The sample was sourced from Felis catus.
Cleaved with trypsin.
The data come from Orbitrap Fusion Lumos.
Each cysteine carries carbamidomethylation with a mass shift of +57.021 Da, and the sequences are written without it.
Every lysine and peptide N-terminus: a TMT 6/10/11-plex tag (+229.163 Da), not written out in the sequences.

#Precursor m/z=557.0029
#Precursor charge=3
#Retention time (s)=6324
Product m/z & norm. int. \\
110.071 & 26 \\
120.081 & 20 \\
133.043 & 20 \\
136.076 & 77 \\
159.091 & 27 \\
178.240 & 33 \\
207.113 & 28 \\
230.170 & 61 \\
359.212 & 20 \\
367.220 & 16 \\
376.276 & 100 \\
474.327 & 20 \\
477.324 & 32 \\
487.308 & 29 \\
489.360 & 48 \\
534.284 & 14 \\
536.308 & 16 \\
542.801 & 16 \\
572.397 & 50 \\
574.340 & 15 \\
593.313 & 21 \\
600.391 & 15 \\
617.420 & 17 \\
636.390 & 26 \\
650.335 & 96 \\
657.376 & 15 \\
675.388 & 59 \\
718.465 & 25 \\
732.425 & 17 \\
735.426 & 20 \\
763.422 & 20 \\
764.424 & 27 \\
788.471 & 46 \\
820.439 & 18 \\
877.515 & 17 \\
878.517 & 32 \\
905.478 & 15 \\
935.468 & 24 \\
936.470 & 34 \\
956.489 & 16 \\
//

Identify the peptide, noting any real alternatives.
1. SIGSTIYTQLK (near certain, 99%)

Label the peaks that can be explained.
376.276	y1
489.360	y2
617.420	y3
718.465	y4
487.308	b3
574.340	b4
675.388	b5
788.471	b6
600.391	y3-NH3
657.376	b5-H2O
136.076	Imm-Y
230.170	whole tag

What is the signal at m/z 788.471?
Peak m/z 788.471 -> b6: the first 6 residues (SIGSTI), charge 1+.

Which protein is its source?
Prominin 2 (PROM2, A0ABI7XZV1), residues 236 to 246.

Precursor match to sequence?
theoretical_mz=557.0027; error=+0.3 ppm.

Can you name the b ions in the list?
b3, b4, b5 and b6.